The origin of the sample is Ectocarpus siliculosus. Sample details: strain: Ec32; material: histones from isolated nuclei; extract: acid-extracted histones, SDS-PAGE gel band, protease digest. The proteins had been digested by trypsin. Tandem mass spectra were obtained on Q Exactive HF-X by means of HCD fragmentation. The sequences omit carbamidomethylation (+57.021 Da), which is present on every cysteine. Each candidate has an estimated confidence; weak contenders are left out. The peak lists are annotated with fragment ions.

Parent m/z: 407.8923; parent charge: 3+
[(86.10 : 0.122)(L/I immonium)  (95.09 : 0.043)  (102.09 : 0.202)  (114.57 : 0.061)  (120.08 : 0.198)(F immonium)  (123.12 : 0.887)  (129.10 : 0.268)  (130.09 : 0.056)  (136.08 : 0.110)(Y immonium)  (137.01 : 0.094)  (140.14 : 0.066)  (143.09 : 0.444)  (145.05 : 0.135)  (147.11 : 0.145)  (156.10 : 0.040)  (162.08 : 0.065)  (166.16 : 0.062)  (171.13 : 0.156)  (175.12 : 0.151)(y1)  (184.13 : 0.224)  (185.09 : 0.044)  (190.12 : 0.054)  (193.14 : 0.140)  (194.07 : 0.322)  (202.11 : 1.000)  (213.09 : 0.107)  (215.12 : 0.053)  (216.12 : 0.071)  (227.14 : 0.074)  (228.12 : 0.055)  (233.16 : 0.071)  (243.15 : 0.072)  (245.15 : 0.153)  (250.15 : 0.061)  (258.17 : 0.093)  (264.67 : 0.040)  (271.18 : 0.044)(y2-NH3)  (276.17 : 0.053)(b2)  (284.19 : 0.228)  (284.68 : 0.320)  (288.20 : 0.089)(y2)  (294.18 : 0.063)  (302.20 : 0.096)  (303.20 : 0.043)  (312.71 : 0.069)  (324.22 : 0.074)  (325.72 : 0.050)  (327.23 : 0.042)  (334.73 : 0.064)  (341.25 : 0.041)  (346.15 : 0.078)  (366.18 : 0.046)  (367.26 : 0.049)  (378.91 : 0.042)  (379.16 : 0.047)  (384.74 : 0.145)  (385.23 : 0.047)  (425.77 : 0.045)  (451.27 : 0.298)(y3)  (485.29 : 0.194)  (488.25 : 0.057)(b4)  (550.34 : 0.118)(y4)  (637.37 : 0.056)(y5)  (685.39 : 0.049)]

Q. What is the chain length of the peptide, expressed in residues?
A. 10 amino acid residues.

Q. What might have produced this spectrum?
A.
* FKPDPSVYLR, probability 99%

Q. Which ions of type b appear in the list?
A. b2 and b4.